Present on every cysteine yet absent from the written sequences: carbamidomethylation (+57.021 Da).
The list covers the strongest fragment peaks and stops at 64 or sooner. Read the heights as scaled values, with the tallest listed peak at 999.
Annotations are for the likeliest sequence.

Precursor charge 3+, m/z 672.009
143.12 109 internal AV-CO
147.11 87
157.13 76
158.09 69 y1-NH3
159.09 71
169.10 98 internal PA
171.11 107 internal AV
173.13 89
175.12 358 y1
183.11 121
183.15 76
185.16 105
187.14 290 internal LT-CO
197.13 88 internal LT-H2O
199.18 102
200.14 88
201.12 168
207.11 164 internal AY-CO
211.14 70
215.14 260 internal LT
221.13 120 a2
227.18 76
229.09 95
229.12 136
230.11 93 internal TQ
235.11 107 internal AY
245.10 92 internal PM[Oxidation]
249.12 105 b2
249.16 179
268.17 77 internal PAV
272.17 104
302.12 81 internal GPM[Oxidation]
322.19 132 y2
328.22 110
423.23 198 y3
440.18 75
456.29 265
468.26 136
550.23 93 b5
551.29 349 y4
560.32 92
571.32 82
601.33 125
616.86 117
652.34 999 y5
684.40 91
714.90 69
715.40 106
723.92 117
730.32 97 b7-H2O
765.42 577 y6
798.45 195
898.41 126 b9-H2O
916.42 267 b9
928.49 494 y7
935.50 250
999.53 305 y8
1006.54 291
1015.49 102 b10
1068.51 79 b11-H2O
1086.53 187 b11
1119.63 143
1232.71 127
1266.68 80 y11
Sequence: FTGPM[Oxidation]PTPAVAYLTQTFR 99%
PTMs: oxidation on M5 | Theoretical neutral mass: 2013.0030 Da | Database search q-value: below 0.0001 | From protein: Phosphoglucosamine mutase (glmM, B6END8) | Protein's organism: Aliivibrio salmonicida
Probably mixed in: LDNNLTILIAHNIDLAPR/3 at m/z 672.71, with b2 229.12, y2 272.17, y4 456.29, y5 571.32, y6 684.40, y7 798.45, y8 935.50, y9 1006.54, y10 1119.63, y11 1232.71

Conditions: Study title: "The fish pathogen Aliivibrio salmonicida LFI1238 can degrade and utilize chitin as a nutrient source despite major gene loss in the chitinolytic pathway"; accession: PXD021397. Sample source (organism): Aliivibrio salmonicida LFI1238. Experimental condition: strain: LFI1238; medium: minimal medium with 1% beta-chitin as sole carbon source; time: mid-exponential phase. For digestion, trypsin was used. Which instrument and fragmentation? Q Exactive and HCD.